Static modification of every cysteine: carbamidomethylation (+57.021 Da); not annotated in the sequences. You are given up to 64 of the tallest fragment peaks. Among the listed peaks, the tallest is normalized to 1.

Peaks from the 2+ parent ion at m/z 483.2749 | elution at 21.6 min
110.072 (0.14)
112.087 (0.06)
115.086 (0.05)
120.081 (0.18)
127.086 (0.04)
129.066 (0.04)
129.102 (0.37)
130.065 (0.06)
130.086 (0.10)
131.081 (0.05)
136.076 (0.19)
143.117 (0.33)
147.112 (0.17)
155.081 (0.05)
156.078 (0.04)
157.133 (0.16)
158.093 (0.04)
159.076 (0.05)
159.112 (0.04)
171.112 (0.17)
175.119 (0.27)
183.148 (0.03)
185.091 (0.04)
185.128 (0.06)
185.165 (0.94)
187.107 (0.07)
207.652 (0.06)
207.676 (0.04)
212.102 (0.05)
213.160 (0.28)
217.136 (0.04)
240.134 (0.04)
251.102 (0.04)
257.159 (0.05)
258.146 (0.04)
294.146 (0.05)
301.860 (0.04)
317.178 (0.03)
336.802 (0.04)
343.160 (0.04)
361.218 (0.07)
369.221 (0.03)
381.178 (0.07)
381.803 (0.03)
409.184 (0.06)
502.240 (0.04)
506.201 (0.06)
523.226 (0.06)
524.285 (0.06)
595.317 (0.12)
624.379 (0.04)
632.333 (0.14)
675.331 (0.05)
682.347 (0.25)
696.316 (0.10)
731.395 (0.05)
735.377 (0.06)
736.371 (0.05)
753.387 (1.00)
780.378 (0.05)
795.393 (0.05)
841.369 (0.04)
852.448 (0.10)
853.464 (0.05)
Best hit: LVASAYSVR [99%]
Modifications: none | Formula: C43H72N12O13 | Mass error: +1.1 ppm | Share of listed intensity explained: 60% | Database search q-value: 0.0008 | Neutral mass: 964.535 Da
Annotation:
110.072 (0.14) unknown
112.087 (0.06) imm. R-NH3
115.086 (0.05) unknown
120.081 (0.18) unknown
127.086 (0.04) unknown
129.066 (0.04) unknown
129.102 (0.37) unknown
130.065 (0.06) unknown
130.086 (0.10) unknown
131.081 (0.05) int(AS-CO)
136.076 (0.19) imm. Y
143.117 (0.33) int(VA-CO)
147.112 (0.17) unknown
155.081 (0.05) unknown
156.078 (0.04) unknown
157.133 (0.16) unknown
158.093 (0.04) y1-NH3
159.076 (0.05) int(AS)
159.112 (0.04) int(SV-CO)
171.112 (0.17) int(VA)
175.119 (0.27) y1
183.148 (0.03) unknown
185.091 (0.04) unknown
185.128 (0.06) unknown
185.165 (0.94) a2
187.107 (0.07) int(SV)
207.652 (0.06) unknown
207.676 (0.04) unknown
212.102 (0.05) unknown
213.160 (0.28) b2
217.136 (0.04) unknown
240.134 (0.04) int(VAS-H2O)
251.102 (0.04) int(YS)
257.159 (0.05) y2-NH3
258.146 (0.04) int(VAS)
294.146 (0.05) unknown
301.860 (0.04) unknown
317.178 (0.03) unknown
336.802 (0.04) unknown
343.160 (0.04) unknown
361.218 (0.07) y3
369.221 (0.03) unknown
381.178 (0.07) unknown
381.803 (0.03) unknown
409.184 (0.06) unknown
502.240 (0.04) unknown
506.201 (0.06) unknown
523.226 (0.06) unknown
524.285 (0.06) y4
595.317 (0.12) y5
624.379 (0.04) unknown
632.333 (0.14) unknown
675.331 (0.05) unknown
682.347 (0.25) y6
696.316 (0.10) unknown
731.395 (0.05) unknown
735.377 (0.06) y7-H2O
736.371 (0.05) y7-NH3
753.387 (1.00) y7
780.378 (0.05) unknown
795.393 (0.05) unknown
841.369 (0.04) unknown
852.448 (0.10) y8
853.464 (0.05) unknown

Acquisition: The proteins were cleaved with trypsin. Setup: Q Exactive, HCD.